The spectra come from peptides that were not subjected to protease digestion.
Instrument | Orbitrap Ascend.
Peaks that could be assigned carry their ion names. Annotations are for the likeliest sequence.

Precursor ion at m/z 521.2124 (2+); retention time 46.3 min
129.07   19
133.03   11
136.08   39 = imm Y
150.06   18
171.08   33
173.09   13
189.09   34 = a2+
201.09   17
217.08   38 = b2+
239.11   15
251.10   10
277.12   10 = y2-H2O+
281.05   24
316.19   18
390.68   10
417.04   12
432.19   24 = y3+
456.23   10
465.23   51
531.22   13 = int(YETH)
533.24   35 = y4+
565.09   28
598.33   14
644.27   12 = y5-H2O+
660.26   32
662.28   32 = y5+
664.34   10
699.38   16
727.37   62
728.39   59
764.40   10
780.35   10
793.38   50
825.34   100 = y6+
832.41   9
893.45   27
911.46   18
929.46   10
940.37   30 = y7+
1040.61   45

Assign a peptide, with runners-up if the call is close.
TDYETHEF (0.99)
Likely co-fragmented peptide: VERVNEPSI, charge 2, m/z 521.78; its peaks: 316.19 -> y3+ | 598.33 -> b5+ | 727.37 -> b6+ | 911.46 -> b8+